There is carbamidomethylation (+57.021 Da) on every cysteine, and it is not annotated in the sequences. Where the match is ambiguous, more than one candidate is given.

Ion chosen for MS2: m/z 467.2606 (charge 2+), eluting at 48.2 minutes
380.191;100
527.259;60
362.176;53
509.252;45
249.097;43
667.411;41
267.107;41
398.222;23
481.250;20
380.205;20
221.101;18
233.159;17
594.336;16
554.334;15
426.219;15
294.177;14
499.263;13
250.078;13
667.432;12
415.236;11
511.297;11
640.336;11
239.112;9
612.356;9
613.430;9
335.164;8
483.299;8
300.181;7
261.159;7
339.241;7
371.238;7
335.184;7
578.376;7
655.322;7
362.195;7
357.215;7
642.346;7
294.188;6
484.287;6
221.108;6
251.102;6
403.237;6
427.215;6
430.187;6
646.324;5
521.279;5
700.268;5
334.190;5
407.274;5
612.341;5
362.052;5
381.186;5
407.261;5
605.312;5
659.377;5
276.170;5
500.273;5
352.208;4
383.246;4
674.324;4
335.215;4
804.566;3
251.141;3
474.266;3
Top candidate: EHLFIFK
Estimated confidence: 0.95
Also possible: none close
Mods: none | Chemical formula: C47H68N10O10 | Error: -5.7 ppm | Matched intensity: 56% | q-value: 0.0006 | Precursor neutral mass: 932.507 Da
What each peak is:
* 239.112 = a2
* 249.097 = b2-H2O
* 261.159 = int LF
* 267.107 = b2
* 276.170 = y2-H2O
* 294.177 = y2
* 362.176 = b3-H2O
* 380.191 = b3
* 407.261 = y3
* 499.263 = a4
* 509.252 = b4-H2O
* 511.297 = int HLFI
* 527.259 = b4
* 554.334 = y4
* 612.341 = a5
* 640.336 = b5
* 667.411 = y5

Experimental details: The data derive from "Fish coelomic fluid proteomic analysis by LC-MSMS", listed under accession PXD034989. Digestion enzyme: trypsin. The mass spectrometer was timsTOF Pro.